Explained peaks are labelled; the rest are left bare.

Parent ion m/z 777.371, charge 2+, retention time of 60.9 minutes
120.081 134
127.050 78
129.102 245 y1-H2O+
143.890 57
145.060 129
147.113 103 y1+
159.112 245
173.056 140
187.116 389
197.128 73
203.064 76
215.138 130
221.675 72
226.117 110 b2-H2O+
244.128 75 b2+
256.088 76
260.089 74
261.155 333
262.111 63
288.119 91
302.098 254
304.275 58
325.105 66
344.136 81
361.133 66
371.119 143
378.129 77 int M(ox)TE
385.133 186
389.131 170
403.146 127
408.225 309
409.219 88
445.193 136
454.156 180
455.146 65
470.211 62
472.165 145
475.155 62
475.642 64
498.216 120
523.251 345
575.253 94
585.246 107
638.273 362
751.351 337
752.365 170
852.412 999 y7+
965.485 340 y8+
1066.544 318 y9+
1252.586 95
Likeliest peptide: KDEDTIISQM(ox)TEK
Confidence in the match: likely, 80%
Observed mass: 1552.727 Da

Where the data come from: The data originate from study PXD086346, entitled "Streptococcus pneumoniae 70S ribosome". The analysed material came from Streptococcus pneumoniae TIGR4. The sample: strain: TIGR4; material: purified 70S ribosome; genotype: wild type; extract: in-gel trypsin digest, three gel slices. The protein sample was treated with trypsin for digestion. Data were collected on Q Exactive HF.